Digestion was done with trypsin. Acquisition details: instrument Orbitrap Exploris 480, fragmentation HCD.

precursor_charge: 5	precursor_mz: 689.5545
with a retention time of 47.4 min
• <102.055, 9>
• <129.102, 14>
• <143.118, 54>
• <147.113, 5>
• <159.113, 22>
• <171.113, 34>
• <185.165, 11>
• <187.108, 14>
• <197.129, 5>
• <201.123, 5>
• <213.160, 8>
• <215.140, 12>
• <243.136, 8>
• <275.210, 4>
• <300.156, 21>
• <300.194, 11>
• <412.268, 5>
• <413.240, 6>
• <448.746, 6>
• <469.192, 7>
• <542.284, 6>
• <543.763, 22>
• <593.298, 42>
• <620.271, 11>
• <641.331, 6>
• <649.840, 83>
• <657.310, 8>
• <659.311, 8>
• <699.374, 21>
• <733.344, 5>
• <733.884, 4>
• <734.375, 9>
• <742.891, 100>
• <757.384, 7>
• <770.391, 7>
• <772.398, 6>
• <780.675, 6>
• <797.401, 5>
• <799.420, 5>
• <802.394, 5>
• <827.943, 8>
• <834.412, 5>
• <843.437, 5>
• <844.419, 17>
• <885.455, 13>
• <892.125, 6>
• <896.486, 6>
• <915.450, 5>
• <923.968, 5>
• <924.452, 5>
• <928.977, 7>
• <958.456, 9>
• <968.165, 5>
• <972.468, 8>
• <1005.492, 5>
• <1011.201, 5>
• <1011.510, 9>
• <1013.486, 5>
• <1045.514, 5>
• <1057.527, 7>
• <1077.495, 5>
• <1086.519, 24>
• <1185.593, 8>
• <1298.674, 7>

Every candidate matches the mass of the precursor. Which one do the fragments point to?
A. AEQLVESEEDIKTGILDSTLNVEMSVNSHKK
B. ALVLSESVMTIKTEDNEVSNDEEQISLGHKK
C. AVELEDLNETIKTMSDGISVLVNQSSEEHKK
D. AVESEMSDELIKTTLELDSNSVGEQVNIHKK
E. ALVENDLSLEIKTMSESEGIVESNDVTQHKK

(C)
Ion matches (b and y): 4 for A, 5 for B, 25 for C, 5 for D and 7 for E.

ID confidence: 0.99
Ion assignments: {"102.055": "imm(E)", "129.102": "y1-H2O", "143.118": "a2", "147.113": "y1", "159.113": "int. SV-CO", "171.113": "b2", "185.165": "int. VL-CO", "187.108": "int. SV", "197.129": "int. TI-H2O", "201.123": "int. IS", "213.160": "int. VL", "215.140": "int. TI", "243.136": "int. EL", "275.210": "y2", "300.156": "b3", "300.194": "int. ISV", "412.268": "y3", "413.240": "b4", "542.284": "b5", "543.763": "y9^2+", "593.298": "y10^2+", "641.331": "y11-NH3^2+", "649.840": "y11^2+", "657.310": "b6", "699.374": "y12^2+", "733.884": "y13-H2O^2+", "734.375": "y13-NH3^2+", "742.891": "y13^2+", "757.384": "y6", "770.391": "b7", "827.943": "y15^2+", "844.419": "y7", "885.455": "y16^2+", "892.125": "y24^3+", "928.977": "y17^2+", "972.468": "y8", "1013.486": "b9", "1086.519": "y9", "1185.593": "y10", "1298.674": "y11"}
Apparently also in the isolation window: TKENPVQVLVDALENSGPR [z=3] - y6 659.311, y7 772.398, y8 843.437, b8 896.486, y9 958.456, y10 1057.527